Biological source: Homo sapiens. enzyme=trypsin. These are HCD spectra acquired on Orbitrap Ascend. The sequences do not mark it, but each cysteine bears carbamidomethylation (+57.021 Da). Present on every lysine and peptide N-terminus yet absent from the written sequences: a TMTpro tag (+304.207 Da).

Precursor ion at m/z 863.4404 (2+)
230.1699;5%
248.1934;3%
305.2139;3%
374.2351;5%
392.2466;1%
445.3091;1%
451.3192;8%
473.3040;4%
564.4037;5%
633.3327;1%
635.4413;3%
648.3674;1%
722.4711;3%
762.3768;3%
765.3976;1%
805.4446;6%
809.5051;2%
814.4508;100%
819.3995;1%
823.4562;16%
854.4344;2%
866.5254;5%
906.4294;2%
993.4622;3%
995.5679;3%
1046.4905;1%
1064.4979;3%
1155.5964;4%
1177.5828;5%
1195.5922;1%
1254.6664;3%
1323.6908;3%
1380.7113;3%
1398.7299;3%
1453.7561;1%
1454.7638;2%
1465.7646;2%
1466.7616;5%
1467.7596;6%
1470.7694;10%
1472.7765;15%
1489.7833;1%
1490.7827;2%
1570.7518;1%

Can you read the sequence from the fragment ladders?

The precursor sits at m/z 863.4404 with charge 2+, so the neutral mass is 1724.866 Da.

y series, read from the C-terminus, beginning at water plus a proton (19.018):
y1 451.3192: +432.3014 = K(+304.21)
y2 564.4037: +113.0845 = L/I
y3 635.4413: +71.0376 = A
y4 722.4711: +87.0298 = S
y5 809.5051: +87.0340 = S
y6 866.5254: +57.0203 = G
y7 995.5679: +129.0425 = E
y8 1155.5964: +160.0285 = C(+57.02)
y9 1254.6664: +99.0700 = V
From the last y ion to the intact peptide (MH+): 471.21 = S(+79.97) with the terminal +304.21

The matching peptide is S(ph)VCEGSSALK; 1724.867 Da is its calculated mass. Caveat: nothing in these steps tells L from I.

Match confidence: firm, 99%
Fragment assignments: 814.4508 p-98(2+); 451.3192 y1; 866.5254 y6; 1177.5828 b9-98; 564.4037 y2; 473.3040 b2-98; 1155.5964 y8; 1254.6664 y9; 1064.4979 b8-98; 722.4711 y4; 305.2139 whole tag; 635.4413 y3; 762.3768 b4-98; 993.4622 b7-98; 995.5679 y7; 906.4294 b6-98; 809.5051 y5; 854.4344 p-18(2+); 819.3995 b5-98; 633.3327 b3-98